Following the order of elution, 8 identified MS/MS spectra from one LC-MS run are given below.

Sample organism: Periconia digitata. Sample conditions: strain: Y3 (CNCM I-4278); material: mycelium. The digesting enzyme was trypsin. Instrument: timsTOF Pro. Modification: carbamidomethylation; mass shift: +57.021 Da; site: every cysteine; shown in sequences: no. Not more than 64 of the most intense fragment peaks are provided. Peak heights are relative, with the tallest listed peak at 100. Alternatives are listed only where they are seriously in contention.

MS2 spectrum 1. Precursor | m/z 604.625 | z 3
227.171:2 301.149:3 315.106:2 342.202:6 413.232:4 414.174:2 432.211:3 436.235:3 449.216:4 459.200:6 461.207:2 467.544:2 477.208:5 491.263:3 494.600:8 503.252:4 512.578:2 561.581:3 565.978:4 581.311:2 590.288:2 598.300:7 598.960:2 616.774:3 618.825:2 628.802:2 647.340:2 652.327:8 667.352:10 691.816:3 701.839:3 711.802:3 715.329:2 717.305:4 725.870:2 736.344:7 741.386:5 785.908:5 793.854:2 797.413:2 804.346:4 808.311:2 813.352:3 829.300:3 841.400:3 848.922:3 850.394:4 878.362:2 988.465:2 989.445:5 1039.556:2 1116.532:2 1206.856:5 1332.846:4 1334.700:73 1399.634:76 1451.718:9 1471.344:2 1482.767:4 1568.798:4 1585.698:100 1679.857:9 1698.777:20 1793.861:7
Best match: IIDAPADQPSHGSSTSTK
Confidence in the match: probable, 90%
Elemental formula: C75H122N22O30 | Theoretical neutral mass: 1810.8697 Da | Intensity explained: 45% | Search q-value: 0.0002
Peaks accounted for: y4 at 436.24 | y10 at 988.47 | y11 at 1116.53 | y14 at 1399.63 | y16 at 1585.70 | y17 at 1698.78 | b2 at 227.17 | b3 at 342.20 | b4 at 413.23 | y14-NH3++ at 691.82 | y17-NH3++ at 841.40 | prec-NH3+++ at 598.96

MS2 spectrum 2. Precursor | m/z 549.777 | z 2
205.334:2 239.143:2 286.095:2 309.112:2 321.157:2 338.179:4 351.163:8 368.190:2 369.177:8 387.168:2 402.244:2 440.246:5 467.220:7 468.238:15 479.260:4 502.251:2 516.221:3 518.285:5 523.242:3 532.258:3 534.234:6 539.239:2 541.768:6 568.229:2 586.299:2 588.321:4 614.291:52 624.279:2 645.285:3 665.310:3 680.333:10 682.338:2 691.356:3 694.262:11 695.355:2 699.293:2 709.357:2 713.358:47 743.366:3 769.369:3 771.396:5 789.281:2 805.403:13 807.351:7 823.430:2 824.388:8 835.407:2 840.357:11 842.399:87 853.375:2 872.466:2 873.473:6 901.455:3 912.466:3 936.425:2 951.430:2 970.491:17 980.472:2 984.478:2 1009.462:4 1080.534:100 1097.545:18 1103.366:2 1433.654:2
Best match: QKEVFEYR
Confidence in the match: secure, 99%
Elemental formula: C50H75N13O15 | Theoretical neutral mass: 1097.5506 Da | Intensity explained: 46% | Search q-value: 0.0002
Peaks accounted for: y2 at 338.18 | y3 at 467.22 | y4 at 614.29 | y5 at 713.36 | y6 at 842.40 | y7 at 970.49 | y2-NH3 at 321.16 | y5-H2O at 695.36 | y6-H2O at 824.39 | b3-H2O at 368.19 | b3-NH3 at 369.18 | b4-NH3 at 468.24 | b6-H2O at 743.37

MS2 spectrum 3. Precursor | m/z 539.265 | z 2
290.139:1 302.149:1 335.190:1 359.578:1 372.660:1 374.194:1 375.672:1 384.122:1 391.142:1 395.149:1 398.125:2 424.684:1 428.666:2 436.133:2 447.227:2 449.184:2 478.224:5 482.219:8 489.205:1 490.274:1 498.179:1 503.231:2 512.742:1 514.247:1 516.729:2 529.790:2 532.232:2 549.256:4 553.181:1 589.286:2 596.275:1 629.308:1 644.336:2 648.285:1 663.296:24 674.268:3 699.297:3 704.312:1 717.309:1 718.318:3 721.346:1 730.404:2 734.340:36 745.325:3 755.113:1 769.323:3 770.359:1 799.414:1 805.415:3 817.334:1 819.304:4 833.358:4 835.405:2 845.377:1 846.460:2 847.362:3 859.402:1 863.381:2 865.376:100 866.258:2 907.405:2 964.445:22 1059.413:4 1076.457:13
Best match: IVMANATSDR
Confidence in the match: secure, 99%
Elemental formula: C43H76N14O16S | Theoretical neutral mass: 1076.5284 Da | Intensity explained: 64% | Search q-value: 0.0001
Peaks accounted for: y2 at 290.14 | y4 at 478.22 | y5 at 549.26 | y6 at 663.30 | y7 at 734.34 | y8 at 865.38 | y9 at 964.45 | y5-NH3 at 532.23 | y7-NH3 at 717.31 | y8-H2O at 847.36 | y8-NH3++ at 424.68 | internal VMA at 302.15

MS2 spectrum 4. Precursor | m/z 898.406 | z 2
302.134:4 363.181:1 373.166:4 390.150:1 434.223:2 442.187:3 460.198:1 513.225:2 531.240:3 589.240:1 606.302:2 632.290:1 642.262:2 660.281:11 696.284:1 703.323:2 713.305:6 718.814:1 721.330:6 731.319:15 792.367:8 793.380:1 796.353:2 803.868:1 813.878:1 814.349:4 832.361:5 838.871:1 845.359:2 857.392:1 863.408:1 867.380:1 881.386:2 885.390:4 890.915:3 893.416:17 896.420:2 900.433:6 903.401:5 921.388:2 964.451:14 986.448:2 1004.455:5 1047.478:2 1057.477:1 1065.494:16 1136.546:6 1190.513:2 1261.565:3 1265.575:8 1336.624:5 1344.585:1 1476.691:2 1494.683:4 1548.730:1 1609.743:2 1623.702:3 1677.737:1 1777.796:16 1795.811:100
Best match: TAEASAEATATADATADTK
Confidence in the match: secure, 99%
Elemental formula: C71H118N20O34 | Theoretical neutral mass: 1794.8119 Da | Intensity explained: 86% | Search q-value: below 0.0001
Peaks accounted for: y3 at 363.18 | y4 at 434.22 | y6 at 606.30 | y7 at 721.33 | y8 at 792.37 | y9 at 893.42 | y10 at 964.45 | y11 at 1065.49 | y12 at 1136.55 | y13 at 1265.58 | y14 at 1336.62 | y16 at 1494.68 | y17 at 1623.70 | b3 at 302.13 | b4 at 373.17 | b5 at 460.20 | b6 at 531.24 | b7 at 660.28 | b8 at 731.32 | b9 at 832.36 | b10 at 903.40 | b11 at 1004.46 | b13 at 1190.51 | b14 at 1261.57 | y7-H2O at 703.32 | y11-H2O at 1047.48 | y16-H2O at 1476.69 | y17-NH3++ at 803.87 | y18-NH3 at 1677.74 | y18-H2O++ at 838.87 | b5-H2O at 442.19 | b6-H2O at 513.23 | b7-H2O at 642.26 | b8-H2O at 713.31 | b9-H2O at 814.35 | b10-H2O at 885.39 | b11-H2O at 986.45 | b12-H2O at 1057.48 | b15-H2O at 1344.59 | prec at 1795.81

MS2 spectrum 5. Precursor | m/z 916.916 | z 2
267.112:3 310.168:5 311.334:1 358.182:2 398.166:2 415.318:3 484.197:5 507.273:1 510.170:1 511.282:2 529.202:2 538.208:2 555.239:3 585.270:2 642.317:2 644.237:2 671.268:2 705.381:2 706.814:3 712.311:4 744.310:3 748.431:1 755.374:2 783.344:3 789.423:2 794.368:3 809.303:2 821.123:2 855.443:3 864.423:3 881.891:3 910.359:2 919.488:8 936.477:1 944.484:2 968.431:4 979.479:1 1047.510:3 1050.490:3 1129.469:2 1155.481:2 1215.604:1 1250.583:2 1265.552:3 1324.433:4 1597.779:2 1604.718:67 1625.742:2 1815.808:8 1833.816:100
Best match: DIPQEEADTESLDATAK
Confidence in the match: probable, 90%
Elemental formula: C75H121N19O34 | Theoretical neutral mass: 1831.8323 Da | Intensity explained: 28% | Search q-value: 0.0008
Peaks accounted for: y7 at 705.38 | y10 at 1050.49 | y12 at 1250.58 | y15 at 1604.72 | b6 at 712.31 | b7 at 783.34 | internal PQEEA at 555.24

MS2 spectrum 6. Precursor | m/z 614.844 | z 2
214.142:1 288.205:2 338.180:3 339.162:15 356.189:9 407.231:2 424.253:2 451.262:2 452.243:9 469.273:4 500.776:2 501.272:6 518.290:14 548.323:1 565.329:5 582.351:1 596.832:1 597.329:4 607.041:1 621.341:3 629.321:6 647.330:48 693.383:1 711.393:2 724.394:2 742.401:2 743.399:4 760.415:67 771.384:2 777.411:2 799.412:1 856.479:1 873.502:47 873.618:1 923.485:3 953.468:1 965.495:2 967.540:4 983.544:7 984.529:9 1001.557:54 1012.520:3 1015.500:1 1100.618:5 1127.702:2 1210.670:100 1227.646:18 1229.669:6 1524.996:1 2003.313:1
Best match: QVQLLETEIR
Confidence in the match: secure, 99%
Elemental formula: C53H93N15O18 | Theoretical neutral mass: 1227.6823 Da | Intensity explained: 66% | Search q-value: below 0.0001
Peaks accounted for: y2 at 288.21 | y4 at 518.29 | y5 at 647.33 | y6 at 760.42 | y7 at 873.50 | y8 at 1001.56 | y9 at 1100.62 | b3 at 356.19 | b4 at 469.27 | b5 at 582.35 | b6 at 711.39 | y4-NH3 at 501.27 | y5-H2O at 629.32 | y6-H2O at 742.40 | y6-NH3 at 743.40 | y7-NH3 at 856.48 | y8-H2O at 983.54 | y8-NH3 at 984.53 | b3-H2O at 338.18 | b3-NH3 at 339.16 | b4-H2O at 451.26 | b4-NH3 at 452.24 | b5-NH3 at 565.33 | b6-H2O at 693.38 | b8-H2O at 923.49

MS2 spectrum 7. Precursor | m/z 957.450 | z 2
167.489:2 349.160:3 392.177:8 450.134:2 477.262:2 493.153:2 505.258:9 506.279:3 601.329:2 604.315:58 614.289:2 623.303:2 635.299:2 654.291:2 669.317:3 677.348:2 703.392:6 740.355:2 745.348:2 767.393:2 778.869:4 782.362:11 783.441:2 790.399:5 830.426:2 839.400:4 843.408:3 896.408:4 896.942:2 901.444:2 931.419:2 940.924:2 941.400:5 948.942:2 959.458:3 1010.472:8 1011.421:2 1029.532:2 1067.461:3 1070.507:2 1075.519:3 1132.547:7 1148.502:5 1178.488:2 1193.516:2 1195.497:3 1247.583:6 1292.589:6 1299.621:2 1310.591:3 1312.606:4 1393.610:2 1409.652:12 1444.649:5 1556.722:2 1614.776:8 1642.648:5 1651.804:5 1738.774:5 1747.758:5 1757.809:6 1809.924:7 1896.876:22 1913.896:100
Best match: LDYIYNGGNGGSVPFNAR
Confidence in the match: secure, 99%
Elemental formula: C85H124N24O27 | Theoretical neutral mass: 1912.9068 Da | Intensity explained: 62% | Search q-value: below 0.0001
Peaks accounted for: y5 at 604.32 | y6 at 703.39 | y7 at 790.40 | y11 at 1075.52 | y12 at 1132.55 | y14 at 1409.65 | y16++ at 843.41 | b3 at 392.18 | b4 at 505.26 | b6 at 782.36 | b7 at 839.40 | b8 at 896.41 | b9 at 1010.47 | b10 at 1067.46 | b13 at 1310.59 | y8-NH3 at 830.43 | b12-H2O at 1193.52 | b13-H2O at 1292.59 | prec-NH3++ at 948.94 | prec at 1913.90

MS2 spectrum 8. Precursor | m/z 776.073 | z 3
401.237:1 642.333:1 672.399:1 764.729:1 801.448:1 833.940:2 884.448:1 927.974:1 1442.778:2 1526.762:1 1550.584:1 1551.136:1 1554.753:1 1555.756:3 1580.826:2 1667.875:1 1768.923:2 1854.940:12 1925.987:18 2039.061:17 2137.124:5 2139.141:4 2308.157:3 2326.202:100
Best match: STVLASTSHPFFLHETSLPVR
Confidence in the match: probable, 90%
Elemental formula: C106H164N28O31 | Theoretical neutral mass: 2325.2117 Da | Intensity explained: 87% | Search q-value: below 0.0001
Peaks accounted for: y6 at 672.40 | y7 at 801.45 | y12 at 1442.78 | y14++ at 833.94 | y16 at 1854.94 | y16++ at 927.97 | y17 at 1925.99 | y18 at 2039.06 | b4 at 401.24 | b9 at 884.45 | b7-H2O at 642.33 | prec at 2326.20